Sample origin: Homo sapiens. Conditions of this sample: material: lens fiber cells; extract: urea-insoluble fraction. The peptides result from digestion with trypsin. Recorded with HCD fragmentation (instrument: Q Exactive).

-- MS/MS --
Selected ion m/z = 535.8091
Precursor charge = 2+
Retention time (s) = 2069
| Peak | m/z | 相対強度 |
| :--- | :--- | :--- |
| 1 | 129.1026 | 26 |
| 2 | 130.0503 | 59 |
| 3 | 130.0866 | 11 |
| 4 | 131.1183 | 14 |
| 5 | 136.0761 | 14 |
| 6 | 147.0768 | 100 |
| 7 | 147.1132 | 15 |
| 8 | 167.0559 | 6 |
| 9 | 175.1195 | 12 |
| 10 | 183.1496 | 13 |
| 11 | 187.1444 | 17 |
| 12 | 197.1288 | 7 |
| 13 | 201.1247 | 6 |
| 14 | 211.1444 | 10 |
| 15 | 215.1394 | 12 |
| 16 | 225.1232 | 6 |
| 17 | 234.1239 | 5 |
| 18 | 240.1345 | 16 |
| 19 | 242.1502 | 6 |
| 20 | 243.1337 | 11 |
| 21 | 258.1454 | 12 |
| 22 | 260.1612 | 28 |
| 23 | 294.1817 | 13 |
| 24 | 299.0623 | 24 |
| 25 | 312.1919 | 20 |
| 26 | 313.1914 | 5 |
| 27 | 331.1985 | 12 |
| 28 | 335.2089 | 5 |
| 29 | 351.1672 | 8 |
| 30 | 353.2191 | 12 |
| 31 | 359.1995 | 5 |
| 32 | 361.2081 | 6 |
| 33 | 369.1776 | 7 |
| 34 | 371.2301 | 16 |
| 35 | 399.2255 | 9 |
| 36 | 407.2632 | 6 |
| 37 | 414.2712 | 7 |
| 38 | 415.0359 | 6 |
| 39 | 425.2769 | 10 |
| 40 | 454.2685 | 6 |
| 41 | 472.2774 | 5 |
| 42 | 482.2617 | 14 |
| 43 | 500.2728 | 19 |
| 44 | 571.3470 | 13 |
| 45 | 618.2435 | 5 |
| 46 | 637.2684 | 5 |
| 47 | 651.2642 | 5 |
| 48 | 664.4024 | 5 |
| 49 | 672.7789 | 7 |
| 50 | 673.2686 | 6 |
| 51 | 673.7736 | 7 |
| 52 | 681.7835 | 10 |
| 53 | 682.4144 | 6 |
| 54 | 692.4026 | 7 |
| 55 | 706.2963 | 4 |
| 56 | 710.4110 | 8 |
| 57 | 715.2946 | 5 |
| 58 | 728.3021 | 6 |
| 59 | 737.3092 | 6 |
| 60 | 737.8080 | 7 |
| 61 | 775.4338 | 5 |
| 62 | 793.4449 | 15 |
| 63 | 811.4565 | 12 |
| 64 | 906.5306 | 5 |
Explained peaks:
147.0768,y1 +Q
260.1612,y2 +L
361.2081,y3 +T
571.3470,y5 +PI
258.1454,b2 +EK
371.2301,b3 +L
500.2728,b4 +E
710.4110,b6 +PI
811.4565,b7 +T
130.0503,y1-NH3
242.1502,y2-H2O
243.1337,y2-NH3
240.1345,b2-H2O
353.2191,b3-H2O
482.2617,b4-H2O
692.4026,b6-H2O
793.4449,b7-H2O
906.5306,b8-H2O
472.2774,a4
682.4144,a6
183.1496,internal PI-CO
187.1444,internal IT-CO
197.1288,internal IT-H2O
211.1444,internal PI
215.1394,internal IT
294.1817,internal PIT-H2O
312.1919,internal PIT
425.2769,internal PITL
Top hit: EKLEPITLQ [confident, 99%]
PTMs: none; Chemical formula: C48H83N11O16; Calculated monoisotopic mass: 1069.6019 Da; Error: +1.6 ppm; Species: Homo sapiens; Measured neutral mass: 1069.604 Da; Termini: one end was not made by the enzyme; Order not shown by the fragments: E1-K2, P5-I6